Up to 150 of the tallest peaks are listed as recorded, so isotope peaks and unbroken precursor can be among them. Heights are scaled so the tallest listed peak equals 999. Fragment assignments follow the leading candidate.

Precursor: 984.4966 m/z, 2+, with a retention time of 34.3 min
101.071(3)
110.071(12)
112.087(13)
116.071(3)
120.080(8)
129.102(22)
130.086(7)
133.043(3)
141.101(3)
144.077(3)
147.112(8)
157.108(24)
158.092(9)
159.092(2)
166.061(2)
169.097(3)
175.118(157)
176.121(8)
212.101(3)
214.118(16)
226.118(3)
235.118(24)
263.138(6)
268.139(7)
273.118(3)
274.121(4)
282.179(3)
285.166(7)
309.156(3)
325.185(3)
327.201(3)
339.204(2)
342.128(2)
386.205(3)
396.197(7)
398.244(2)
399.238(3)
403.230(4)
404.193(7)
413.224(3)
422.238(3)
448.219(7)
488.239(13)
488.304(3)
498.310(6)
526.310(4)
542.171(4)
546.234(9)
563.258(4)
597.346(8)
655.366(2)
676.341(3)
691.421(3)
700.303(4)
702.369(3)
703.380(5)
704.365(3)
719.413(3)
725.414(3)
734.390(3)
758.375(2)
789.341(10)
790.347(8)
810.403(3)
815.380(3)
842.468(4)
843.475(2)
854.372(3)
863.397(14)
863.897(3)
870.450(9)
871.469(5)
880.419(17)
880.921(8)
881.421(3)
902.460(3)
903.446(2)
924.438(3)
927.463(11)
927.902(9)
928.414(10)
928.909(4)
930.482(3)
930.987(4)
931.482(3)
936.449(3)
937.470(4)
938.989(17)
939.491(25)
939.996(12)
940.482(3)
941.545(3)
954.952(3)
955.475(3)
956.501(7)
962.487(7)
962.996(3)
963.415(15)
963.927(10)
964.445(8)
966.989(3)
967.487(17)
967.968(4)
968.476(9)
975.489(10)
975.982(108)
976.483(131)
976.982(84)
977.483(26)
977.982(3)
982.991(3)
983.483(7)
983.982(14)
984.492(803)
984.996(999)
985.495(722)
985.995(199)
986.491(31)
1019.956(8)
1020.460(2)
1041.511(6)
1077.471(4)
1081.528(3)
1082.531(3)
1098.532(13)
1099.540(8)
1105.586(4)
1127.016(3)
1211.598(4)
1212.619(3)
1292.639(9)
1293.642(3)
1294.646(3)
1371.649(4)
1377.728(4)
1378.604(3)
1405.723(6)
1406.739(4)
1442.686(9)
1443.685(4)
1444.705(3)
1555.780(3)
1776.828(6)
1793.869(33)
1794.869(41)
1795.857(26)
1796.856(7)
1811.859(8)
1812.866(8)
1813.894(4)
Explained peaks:
175.12  y(1) +R
403.23  y(3) +LD
563.26  y(4) +C[+57.0215]
676.34  y(5) +I
1041.51  y(9)
1098.53  y(10) +G
1211.60  y(11) +I
1371.65  y(12) +C[+57.0215]
1442.69  y(13) +A
1555.78  y(14) +I
1811.86  y(16) +QQ
285.17  b(2) +RQ
413.22  b(3) +Q
526.31  b(4) +I
597.35  b(5) +A
870.45  b(7) +C[+57.0215]I
927.46  b(8) +G
1292.64  b(12)
1405.72  b(13) +I
703.38  b(13)^2
1793.87  b(16) +C[+57.0215]LD
157.11  y(1)-H2O
158.09  y(1)-NH3
273.12  y(2)-NH3
386.21  y(3)-NH3
546.23  y(4)-NH3
1794.87  y(16)-NH3
268.14  b(2)-NH3
396.20  b(3)-NH3
967.49  b(9)-NH3
1776.83  b(16)-NH3
498.31  a(4)
842.47  a(7)
1377.73  a(13)
975.49  parent-H2O^2
975.98  parent-NH3^2
984.49  parent^2
212.10  internal-PN
274.12  internal-C[+57.0215]I
309.16  internal-PPN
325.19  internal-PNI
422.24  internal-PPNI
101.07  imm(Q)
112.09  imm(R-NH3)
133.04  imm(C(cam))
176.12  y(1) 13C
843.48  a(7) 13C
976.48  parent-NH3^2 13C
976.98  parent-NH3^2 13C2
977.48  parent-NH3^2 13C3
985.00  parent^2 13C
985.50  parent^2 13C2
986.00  parent^2 13C3
1099.54  y(10) 13C
1293.64  b(12) 13C
1294.65  b(12) 13C2
1443.69  y(13) 13C
1812.87  y(16) 13C
Proposed sequence: RQQIAC[+57.0215]IGGPPNIC[+57.0215]LDR (0.99)
Modifications: carbamidomethylation on C6 and carbamidomethylation on C14
Monoisotopic mass: 1966.9829 Da
Precursor error: -2.2 ppm
Matched intensity: 86%
Cleavages seen: 12 of 16
Taxon: Homo sapiens
Order not fixed by the main ion series: G9-N12, L15-D16

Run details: The sample originates from Homo sapiens. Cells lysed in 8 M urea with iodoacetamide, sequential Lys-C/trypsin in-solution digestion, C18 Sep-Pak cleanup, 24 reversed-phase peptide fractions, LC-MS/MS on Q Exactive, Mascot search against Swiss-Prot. The method of fragmentation was HCD.